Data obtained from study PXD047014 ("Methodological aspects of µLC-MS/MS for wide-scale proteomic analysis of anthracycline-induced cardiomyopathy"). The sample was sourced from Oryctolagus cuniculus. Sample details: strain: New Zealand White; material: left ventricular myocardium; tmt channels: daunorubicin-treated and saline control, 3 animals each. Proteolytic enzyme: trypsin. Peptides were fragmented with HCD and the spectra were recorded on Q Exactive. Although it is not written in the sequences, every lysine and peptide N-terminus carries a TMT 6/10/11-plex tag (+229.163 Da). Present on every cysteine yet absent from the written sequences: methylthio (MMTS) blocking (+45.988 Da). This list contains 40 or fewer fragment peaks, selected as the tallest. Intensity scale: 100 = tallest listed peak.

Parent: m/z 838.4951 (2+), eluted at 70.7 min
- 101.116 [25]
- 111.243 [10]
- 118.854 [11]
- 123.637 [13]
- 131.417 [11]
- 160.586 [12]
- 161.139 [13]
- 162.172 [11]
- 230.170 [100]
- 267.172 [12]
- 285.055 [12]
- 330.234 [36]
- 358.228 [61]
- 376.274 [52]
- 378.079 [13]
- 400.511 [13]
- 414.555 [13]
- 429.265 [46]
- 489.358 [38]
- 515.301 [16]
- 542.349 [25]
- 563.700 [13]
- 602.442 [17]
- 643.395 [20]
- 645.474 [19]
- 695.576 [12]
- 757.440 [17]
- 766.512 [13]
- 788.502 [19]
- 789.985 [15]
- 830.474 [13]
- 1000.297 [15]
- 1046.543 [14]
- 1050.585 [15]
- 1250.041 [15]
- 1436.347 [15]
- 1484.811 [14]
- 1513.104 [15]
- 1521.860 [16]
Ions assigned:
230.17 → intact tag
330.23 → a1
358.23 → b1
376.27 → y1
429.27 → b2
489.36 → y2
542.35 → b3
602.44 → y3
643.40 → b4
757.44 → b5
788.50 → y5
ID: QALTNMGEILK [99%]
Molecular formula: C68[13C]8H132N16[15N]2O21S; Calculated monoisotopic mass: 1674.9744 Da; Intensity explained: 53%; Backbone bonds with an ion: 9 of 10; Observed mass: 1674.976 Da